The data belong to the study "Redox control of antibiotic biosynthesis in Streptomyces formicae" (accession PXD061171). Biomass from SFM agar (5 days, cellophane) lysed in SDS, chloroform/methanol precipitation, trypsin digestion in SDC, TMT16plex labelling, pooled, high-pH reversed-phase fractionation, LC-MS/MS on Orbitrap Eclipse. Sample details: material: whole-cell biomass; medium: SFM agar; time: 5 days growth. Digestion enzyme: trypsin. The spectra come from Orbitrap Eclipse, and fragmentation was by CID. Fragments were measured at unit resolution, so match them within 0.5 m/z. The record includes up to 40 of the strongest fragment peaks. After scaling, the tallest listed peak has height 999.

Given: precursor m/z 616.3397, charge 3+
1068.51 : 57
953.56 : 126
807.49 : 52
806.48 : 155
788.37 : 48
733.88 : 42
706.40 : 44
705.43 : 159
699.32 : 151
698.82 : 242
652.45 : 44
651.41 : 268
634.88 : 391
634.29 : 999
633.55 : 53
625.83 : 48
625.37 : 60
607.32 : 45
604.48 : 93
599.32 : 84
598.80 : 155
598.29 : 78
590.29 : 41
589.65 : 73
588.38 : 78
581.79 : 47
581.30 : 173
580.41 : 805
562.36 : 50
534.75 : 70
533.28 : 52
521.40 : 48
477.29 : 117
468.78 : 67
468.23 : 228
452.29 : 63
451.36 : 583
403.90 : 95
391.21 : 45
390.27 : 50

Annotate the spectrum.
y1 +K(+304.21) = 451.36 | y2 +E = 580.41 | y3 +A = 651.41 | y4(2+) +Q = 390.27 | y6(2+) +FD = 521.40 | y8(2+) +AT = 607.32 | b2 +(+304.21)-DI = 533.28 | b4 +TA = 705.43 | b5 +T = 806.48 | b5(2+) = 403.90 | b6 +F = 953.56 | b6(2+) = 477.29 | b7 +D = 1068.51 | b7(2+) = 534.75 | b10(2+) +QAE = 698.82 | y2-18 = 562.36 | b6-18(2+) = 468.23 | b9-18(2+) = 625.37 | b9(2+) or b3 = 634.29 | y1 13C = 452.29 | y2 13C = 581.30 | y3 13C = 652.45 | b4 13C = 706.40 | b5 13C = 807.49

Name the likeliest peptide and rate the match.
1. (+304.21)-DITATFDQAEK(+304.21): 0.99

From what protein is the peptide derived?
Heme ABC transporter, cell surface heme and hemoprotein receptor HmuT (KY5_2270, A0A291Q6W2), residues 101 to 111.

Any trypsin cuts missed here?
Missed cleavages: none.

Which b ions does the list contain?
b2, b4, b5, b6, b7 and b10.